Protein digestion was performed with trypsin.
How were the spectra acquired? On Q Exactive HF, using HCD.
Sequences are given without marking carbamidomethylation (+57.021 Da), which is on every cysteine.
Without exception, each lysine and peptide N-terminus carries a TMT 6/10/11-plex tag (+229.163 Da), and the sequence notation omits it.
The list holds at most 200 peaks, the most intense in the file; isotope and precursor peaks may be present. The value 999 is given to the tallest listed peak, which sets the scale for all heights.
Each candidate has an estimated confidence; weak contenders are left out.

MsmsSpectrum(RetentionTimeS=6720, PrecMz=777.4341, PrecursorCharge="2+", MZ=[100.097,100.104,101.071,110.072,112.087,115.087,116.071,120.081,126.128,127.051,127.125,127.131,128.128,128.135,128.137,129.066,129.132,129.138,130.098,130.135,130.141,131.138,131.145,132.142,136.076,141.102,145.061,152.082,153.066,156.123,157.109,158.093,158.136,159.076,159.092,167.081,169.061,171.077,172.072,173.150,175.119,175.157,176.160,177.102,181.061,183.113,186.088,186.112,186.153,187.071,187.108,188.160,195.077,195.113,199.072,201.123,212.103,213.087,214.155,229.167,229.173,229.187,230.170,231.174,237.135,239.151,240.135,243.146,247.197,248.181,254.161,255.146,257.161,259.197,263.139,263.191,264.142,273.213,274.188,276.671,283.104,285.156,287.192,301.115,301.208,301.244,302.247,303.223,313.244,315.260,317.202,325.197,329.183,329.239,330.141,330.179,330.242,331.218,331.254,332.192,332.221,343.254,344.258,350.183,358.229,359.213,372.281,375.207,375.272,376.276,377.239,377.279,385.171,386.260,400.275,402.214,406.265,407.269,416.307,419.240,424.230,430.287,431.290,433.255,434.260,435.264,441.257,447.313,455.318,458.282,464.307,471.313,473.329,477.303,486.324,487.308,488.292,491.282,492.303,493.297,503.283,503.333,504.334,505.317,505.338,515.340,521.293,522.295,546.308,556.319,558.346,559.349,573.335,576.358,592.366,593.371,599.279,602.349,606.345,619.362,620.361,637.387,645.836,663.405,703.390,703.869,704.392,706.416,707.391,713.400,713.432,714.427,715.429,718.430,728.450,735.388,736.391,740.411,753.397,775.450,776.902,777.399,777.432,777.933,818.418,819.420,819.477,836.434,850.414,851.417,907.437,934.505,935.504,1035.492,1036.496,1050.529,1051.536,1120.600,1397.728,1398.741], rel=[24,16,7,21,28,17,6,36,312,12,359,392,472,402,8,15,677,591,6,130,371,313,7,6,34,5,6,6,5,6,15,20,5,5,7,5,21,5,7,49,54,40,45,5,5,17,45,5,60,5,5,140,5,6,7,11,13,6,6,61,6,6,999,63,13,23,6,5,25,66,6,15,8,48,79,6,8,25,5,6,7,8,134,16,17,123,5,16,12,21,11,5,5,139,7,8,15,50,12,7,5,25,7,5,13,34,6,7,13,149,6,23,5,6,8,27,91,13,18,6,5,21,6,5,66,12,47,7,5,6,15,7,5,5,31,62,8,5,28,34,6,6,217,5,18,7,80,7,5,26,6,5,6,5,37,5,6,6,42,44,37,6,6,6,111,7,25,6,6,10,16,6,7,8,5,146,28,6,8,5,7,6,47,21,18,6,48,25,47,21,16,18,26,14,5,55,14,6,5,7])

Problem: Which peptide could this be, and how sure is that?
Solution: GFSVDTVDQK
Conf.: 0.99
Other candidates: none found

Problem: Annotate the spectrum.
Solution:
| m/z | ion |
|---|---|
| 101.071 | immonium Q |
| 120.081 | immonium F |
| 126.128 | reporter |
| 127.125 | reporter |
| 127.131 | reporter |
| 128.128 | reporter |
| 128.135 | reporter |
| 128.137 | reporter |
| 129.132 | reporter |
| 129.138 | reporter |
| 130.135 | reporter |
| 130.141 | reporter |
| 131.138 | reporter |
| 131.145 | reporter |
| 132.142 | reporter isotope |
| 230.170 | cleaved tag |
| 231.174 | cleaved tag isotope |
| 259.197 | a1+ |
| 287.192 | b1+ |
| 376.276 | y1+ |
| 377.279 | y1+ isotope |
| 406.265 | a2+ |
| 407.269 | a2+ isotope |
| 434.260 | b2+ |
| 435.264 | b2+ isotope |
| 486.324 | y2-H2O+ |
| 487.308 | y2-NH3+ |
| 493.297 | a3+ |
| 503.283 | b3-H2O+ |
| 504.334 | y2+ |
| 505.338 | y2+ isotope |
| 521.293 | b3+ |
| 522.295 | b3+ isotope |
| 602.349 | b4-H2O+ |
| 619.362 | y3+ |
| 620.361 | y3+ isotope |
| 707.391 | a5+ |
| 718.430 | y4+ |
| 735.388 | b5+ |
| 736.391 | b5+ isotope |
| 777.432 | p++ |
| 777.933 | p++ isotope |
| 818.418 | b6-H2O+ |
| 819.420 | b6-H2O+ isotope |
| 819.477 | y5+ |
| 836.434 | b6+ |
| 934.505 | y6+ |
| 935.504 | b7+ |
| 1050.529 | b8+ |
| 1051.536 | b8+ isotope |
| 1120.600 | y8+ |

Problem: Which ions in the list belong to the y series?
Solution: y1, y2, y3, y4, y5, y6 and y8.